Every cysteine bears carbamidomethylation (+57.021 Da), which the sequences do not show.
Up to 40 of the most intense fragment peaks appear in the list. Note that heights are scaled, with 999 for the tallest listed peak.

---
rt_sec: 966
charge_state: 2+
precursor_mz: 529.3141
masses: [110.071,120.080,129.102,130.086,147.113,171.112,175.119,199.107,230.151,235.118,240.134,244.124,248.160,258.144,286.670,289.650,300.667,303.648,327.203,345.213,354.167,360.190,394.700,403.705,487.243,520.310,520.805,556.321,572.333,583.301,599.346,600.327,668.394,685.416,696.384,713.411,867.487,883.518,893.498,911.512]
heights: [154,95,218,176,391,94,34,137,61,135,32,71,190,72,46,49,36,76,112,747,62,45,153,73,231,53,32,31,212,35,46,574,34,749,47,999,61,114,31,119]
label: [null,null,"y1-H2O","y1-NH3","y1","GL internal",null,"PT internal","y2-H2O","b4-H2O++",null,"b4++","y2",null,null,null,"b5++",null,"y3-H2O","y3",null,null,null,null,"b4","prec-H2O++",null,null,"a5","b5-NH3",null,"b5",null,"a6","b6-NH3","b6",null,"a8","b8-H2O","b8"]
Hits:
1) RGLCIIPTK - very strong, 99%
Formula: C46H84N14O12S | Monoisotopic mass: 1056.6114 Da | Precursor mass error: +2.1 ppm | Intensity explained: 83% | Cleavages seen: 5 of 8 | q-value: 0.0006 | Protein: Xanthine dehydrogenase/oxidase (XDH, P47989) | Position in protein: 997-1005 | Species: Homo sapiens | Residues whose order the peaks leave open: R1-C4

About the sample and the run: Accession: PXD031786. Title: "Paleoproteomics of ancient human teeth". This one is from Homo sapiens. Conditions of this sample: material: ancient tooth. Cleaved with trypsin. Measurements were performed with Orbitrap Exploris 480 as the instrument.